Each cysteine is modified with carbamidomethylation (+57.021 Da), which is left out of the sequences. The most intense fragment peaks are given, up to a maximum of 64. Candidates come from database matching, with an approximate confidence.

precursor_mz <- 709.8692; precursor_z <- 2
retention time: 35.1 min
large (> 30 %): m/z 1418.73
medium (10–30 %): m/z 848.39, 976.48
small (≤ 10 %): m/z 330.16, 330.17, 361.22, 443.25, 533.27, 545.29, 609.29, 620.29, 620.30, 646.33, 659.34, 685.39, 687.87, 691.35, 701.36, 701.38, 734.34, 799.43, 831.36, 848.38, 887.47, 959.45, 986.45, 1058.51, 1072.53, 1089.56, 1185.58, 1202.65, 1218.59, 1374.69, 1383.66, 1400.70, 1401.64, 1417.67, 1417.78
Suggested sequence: TDIIKNNSGDSVR
ID confidence: confident
Bonds covered: 9 of 12
Cleavage: one end was not made by the enzyme
Order not fixed by the main ion series: G9-D10, S11-R13
Fragment ions: 330.16 is b3 | 361.22 is y3 | 443.25 is b4 | 533.27 is y5 | 545.29 is y10^2 | 620.30 is y6 | 659.34 is y12^2 | 685.39 is b6 | 701.36 is precursor-NH3^2 | 734.34 is y7 | 799.43 is b7 | 831.36 is y8-NH3 | 848.39 is y8 | 959.45 is y9-NH3 | 976.48 is y9 | 1058.51 is b10 | 1072.53 is y10-NH3 | 1089.56 is y10 | 1202.65 is y11 | 1418.73 is precursor

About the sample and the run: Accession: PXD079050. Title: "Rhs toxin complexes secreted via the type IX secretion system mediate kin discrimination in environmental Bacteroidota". Sample organism: Chryseobacterium nematophagum. The sample was digested using trypsin. Analysis was carried out on timsTOF HT.